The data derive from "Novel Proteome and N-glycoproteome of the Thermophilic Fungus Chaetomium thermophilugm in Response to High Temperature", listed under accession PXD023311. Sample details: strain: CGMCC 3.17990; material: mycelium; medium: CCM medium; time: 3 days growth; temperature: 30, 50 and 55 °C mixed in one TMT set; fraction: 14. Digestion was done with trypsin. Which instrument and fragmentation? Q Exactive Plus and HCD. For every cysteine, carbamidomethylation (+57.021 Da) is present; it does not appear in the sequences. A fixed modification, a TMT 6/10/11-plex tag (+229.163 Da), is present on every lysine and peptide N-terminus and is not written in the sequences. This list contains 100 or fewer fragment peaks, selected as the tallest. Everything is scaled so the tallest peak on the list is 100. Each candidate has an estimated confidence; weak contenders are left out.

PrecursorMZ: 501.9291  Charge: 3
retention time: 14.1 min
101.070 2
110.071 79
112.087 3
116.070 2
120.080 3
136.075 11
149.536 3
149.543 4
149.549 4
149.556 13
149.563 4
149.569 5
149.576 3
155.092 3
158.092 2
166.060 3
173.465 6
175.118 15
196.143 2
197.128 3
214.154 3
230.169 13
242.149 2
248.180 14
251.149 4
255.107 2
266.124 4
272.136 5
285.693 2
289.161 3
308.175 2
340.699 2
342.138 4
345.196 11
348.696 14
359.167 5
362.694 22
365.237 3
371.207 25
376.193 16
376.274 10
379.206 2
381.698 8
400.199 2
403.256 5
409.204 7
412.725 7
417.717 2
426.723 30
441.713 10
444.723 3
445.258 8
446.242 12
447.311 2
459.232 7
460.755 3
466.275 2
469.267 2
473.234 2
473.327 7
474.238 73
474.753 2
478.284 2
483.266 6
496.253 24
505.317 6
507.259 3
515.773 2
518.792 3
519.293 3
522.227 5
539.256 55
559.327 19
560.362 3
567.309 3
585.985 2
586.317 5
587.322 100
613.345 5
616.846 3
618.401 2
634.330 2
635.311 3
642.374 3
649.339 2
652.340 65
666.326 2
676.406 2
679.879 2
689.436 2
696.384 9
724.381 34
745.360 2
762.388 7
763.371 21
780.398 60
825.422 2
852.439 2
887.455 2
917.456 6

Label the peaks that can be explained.
101.070 is Q immonium | 110.071 is H immonium | 112.087 is R-17 immonium | 136.075 is Y immonium | 158.092 is y1-17 | 175.118 is y1 | 214.154 is internal-QL-28 | 230.169 is cleaved tag | 242.149 is internal-QL | 251.149 is internal-IH | 266.124 is internal-HQ | 272.136 is y2-17 | 289.161 is y2 | 345.196 is b1 | 359.167 is y3-17 | 362.694 is b4^2+ | 376.193 is y3 | 379.206 is internal-IHQ | 381.698 is y6-18^2+ | 417.717 is b5-18^2+ | 426.723 is b5^2+ | 446.242 is a2 | 459.232 is y7^2+ | 474.238 is b2 | 474.753 is b6-17^2+ | 483.266 is b6^2+ | 496.253 is precursor-17^3+ | 507.259 is y8-17^2+ | 515.773 is y8^2+ | 522.227 is y4-17 | 539.256 is y4 | 559.327 is a3 | 587.322 is b3 | 634.330 is y5-18 | 635.311 is y5-17 | 652.340 is y5 | 696.384 is a4 | 724.381 is b4 | 762.388 is y6-18 | 763.371 is y6-17 | 780.398 is y6 | 852.439 is b5 | 917.456 is y7

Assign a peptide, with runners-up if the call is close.
DEIHQLYSNR
Probability correct: 99%

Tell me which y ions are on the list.
y1, y2, y3, y4, y5, y6, y7 and y8.

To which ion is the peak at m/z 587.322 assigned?
m/z 587.322, ion b3, the first 3 residues (DEI), charge 1+.

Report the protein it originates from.
Uncharacterized protein (CTHT_0068610, G0SH41, Chaetomium thermophilum), residues 120 to 129.